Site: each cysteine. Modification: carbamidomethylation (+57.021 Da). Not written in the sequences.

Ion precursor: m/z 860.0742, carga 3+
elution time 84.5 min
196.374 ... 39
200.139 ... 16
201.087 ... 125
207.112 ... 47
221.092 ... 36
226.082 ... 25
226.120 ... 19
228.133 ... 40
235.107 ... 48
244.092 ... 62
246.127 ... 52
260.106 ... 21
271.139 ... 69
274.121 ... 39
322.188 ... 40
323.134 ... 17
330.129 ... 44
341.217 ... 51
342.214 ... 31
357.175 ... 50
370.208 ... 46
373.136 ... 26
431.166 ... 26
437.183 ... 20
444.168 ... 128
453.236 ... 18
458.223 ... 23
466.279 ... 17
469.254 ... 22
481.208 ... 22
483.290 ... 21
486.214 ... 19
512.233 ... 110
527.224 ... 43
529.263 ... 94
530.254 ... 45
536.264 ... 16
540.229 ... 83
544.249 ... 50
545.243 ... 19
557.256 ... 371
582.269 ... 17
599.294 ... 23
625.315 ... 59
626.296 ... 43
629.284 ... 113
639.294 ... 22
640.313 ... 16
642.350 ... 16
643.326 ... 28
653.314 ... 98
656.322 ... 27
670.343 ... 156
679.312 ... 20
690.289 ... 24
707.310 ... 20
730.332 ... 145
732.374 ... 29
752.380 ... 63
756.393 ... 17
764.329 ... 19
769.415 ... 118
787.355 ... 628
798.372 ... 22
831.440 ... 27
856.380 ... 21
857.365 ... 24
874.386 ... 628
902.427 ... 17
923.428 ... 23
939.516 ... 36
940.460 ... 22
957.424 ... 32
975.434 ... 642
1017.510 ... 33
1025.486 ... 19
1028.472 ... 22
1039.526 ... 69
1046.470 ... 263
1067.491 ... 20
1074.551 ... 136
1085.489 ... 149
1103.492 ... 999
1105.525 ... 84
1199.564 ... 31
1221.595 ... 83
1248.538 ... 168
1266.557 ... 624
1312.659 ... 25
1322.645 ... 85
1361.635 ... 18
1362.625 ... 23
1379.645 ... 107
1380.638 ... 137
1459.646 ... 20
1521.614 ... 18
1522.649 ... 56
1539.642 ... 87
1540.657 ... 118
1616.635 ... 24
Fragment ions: y2 (322.19) | y3 (469.25) | y4 (629.28) | y5 (730.33) | y6 (787.36) | y7 (874.39) | y8 (975.43) | y9 (1046.47) | y10 (1103.49) | y11 (1266.56) | y12 (1379.65) | b2 (201.09) | b3 (330.13) | b4 (444.17) | b5 (557.26) | b6 (670.34) | b7 (769.42) | b9 (940.46) | b10 (1039.53) | b11 (1199.56) | b12 (1312.66) | y7-H2O (856.38) | y7-NH3 (857.37) | y8-H2O (957.42) | y9-H2O (1028.47) | y10-H2O (1085.49) | y11-H2O (1248.54) | y12-H2O (1361.64) | y12-NH3 (1362.63) | y13-NH3 (1522.65) | b5-NH3 (540.23) | b6-NH3 (653.31) | b7-NH3 (752.38) | a5 (529.26) | int. NI-CO (200.14) | int. YG (221.09) | int. EN-H2O (226.08) | int. NI (228.13) | int. EN (244.09) | int. CL-CO (246.13) | int. VC (260.11) | int. VGN (271.14) | int. CL (274.12) | int. NII (341.22) | int. ENI (357.18) | int. VGNV (370.21) | int. EEN (373.14) | int. CLY (437.18) | y12 isotope (1380.64)
Best match: AEENIIVGNVCLYGATSGTCFFR [very strong, 99%]
Modifications: only the fixed ones
Theoretical neutral mass: 2577.1992 Da
Precursor error: +0.6 ppm
Matched intensity: 79%
Taxon: Sordaria macrospora
Precursor neutral mass: 2577.201 Da
Order not shown by the fragments: A1-E2, G8-N9, F22-R23

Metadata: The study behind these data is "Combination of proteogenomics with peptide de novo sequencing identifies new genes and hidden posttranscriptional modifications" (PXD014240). Organism: Sordaria macrospora. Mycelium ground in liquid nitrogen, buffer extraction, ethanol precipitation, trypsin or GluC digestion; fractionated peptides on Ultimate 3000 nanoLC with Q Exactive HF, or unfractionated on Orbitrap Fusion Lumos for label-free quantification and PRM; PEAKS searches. Experimental condition: strain: R19027 (wild type); genotype: wild type; genome: PRJNA391581; material: mycelium; time: 7 days; medium: BMM liquid medium; method: trypsin digestion, pH 8. The digestion used trypsin.